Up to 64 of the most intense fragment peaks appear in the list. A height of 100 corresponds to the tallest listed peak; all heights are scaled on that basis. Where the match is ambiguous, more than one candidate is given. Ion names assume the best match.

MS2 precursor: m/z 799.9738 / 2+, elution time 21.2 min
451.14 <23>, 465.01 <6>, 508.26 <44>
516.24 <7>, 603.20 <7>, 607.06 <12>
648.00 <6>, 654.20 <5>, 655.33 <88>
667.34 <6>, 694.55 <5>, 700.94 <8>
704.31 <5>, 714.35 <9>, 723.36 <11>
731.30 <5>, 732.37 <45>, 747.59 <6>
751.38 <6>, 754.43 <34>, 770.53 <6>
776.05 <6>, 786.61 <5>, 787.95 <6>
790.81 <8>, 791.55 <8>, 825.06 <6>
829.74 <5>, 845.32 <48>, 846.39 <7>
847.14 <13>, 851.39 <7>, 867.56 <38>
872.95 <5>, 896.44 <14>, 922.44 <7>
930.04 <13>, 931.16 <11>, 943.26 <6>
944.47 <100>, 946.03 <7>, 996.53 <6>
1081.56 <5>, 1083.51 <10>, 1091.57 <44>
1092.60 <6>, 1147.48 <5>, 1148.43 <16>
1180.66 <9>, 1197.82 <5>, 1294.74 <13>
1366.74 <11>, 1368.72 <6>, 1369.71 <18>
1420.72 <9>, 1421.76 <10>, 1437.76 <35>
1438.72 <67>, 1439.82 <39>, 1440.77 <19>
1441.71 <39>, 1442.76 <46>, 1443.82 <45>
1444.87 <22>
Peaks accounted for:
* 451.14 = y1
* 508.26 = y2
* 516.24 = b2
* 603.20 = b3
* 655.33 = y3
* 704.31 = a4
* 714.35 = b4-H2O
* 732.37 = b4
* 754.43 = y4
* 790.81 = prec-H2O++
* 845.32 = b5
* 846.39 = b5 iso1
* 867.56 = y5
* 944.47 = b6
* 996.53 = y6
* 1083.51 = y7
* 1091.57 = b7
* 1092.60 = b7 iso1
* 1148.43 = b8
* 1180.66 = y8-NH3
Peptide: (+304.21)-PNSELVFGK(+304.21) [99%]
Mass error: +2.6 ppm | Backbone bonds with an ion: 7 of 8

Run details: Source organism: Saccharomyces cerevisiae. Yeast digests labelled with TMTpro following the SL-TMT protocol; analysed on Orbitrap Fusion/Fusion Lumos by real-time search SPS-MS3 or high-resolution MS2. Digest: trypsin. Ion dissociation was performed by CID. Expect fragment mass errors of up to 0.5 m/z.